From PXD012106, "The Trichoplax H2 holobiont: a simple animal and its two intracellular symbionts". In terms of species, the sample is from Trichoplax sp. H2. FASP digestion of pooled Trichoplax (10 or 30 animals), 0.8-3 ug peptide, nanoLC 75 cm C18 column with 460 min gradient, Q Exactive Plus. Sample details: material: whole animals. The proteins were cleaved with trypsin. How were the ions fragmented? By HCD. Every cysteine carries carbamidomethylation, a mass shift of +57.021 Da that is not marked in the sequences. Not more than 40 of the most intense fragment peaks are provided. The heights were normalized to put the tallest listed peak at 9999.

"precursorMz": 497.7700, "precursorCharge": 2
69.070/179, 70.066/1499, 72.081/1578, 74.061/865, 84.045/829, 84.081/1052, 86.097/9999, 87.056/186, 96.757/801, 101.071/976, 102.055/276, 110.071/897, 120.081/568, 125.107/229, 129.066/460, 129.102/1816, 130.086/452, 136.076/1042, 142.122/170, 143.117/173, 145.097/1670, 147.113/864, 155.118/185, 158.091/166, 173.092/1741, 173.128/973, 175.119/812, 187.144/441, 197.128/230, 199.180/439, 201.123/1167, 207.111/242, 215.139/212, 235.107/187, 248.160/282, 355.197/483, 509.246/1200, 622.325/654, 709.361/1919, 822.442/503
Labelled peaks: y1 = 175.119; y4 = 509.246; y5 = 622.325; y6 = 709.361; y7 = 822.442; b2 = 173.092; y1-17 = 158.091; b4-18 = 355.197; a1 = 74.061; a2 = 145.097; internal IS-28 = 173.128; internal IS = 201.123; imm. L/I = 86.097; imm. N = 87.056; imm. Y = 136.076
Candidate: TAISLGYNR
Confidence in the match: secure, 99%
Next best: nothing close
PTMs: none
Chemical formula: C43H71N13O14
Calculated monoisotopic mass: 993.5243 Da
Mass error: +1.1 ppm
Matched intensity: 61%
Bonds covered: 5 of 8
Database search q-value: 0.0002
Stretches of unproven order: T1-A2, G6-N8